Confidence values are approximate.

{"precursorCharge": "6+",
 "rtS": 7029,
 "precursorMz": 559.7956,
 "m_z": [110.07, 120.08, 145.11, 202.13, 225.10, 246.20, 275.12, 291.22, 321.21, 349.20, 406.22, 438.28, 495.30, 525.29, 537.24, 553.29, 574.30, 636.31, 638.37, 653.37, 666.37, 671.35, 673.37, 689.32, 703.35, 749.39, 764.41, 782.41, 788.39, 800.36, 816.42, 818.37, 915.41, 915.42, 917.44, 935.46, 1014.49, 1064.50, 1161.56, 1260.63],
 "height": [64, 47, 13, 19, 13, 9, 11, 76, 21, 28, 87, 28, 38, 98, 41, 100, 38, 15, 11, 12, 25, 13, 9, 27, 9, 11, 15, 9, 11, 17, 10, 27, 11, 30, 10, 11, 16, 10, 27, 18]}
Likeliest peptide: [+144.1021]-GFGFITPEDGK[+144.1021]EDVFVHHSAIEGTGFK[+144.1021]
Match confidence: 0.90
Elemental formula: C146[13C]9H229N36[15N]3O44 | Monoisotopic mass: 3352.7094 Da | Precursor error: +6.1 ppm | Explained intensity: 70% | Cleavages seen: 11 of 26 | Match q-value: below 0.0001 | Protein: Cold-shock protein (A4H96_05825, A0A179BJ69) | Protein positions: 14-40 | Taxon: Acidithiobacillus ferrooxidans | Neutral mass: 3352.730 Da | Residues whose order the peaks leave open: T6-D9, G10-I21, G23-T24
Annotated peaks: 110.07 [immonium H], 120.08 [immonium F], 145.11 [whole tag], 202.13 [b1], 275.12 [int. HH], 291.22 [y1], 321.21 [a2], 349.20 [b2], 406.22 [b3], 438.28 [y2], 495.30 [y3], 525.29 [a4], 553.29 [b4], 574.30 [int. EDGK[+144.1021]], 638.37 [a5], 653.37 [y5], 666.37 [b5], 671.35 [int. PEDGK[+144.1021]], 749.39 [y18+++], 764.41 [y6-H2O], 782.41 [y6]

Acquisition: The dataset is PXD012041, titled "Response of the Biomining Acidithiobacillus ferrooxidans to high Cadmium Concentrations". The biological source of the sample is Acidithiobacillus ferrooxidans ATCC 53993. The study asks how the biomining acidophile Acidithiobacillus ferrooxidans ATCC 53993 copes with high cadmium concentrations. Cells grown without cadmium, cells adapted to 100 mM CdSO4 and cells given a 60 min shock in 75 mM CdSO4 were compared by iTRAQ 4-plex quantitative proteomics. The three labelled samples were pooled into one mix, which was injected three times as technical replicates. Recorded for this sample: strain: ATCC 53993; material: cells; itraq mix: control (114), adapted to 100 mM CdSO4 (115), 60 min shock in 75 mM CdSO4 (116). Proteins were digested with trypsin. Instrument for these spectra: TripleTOF 5600.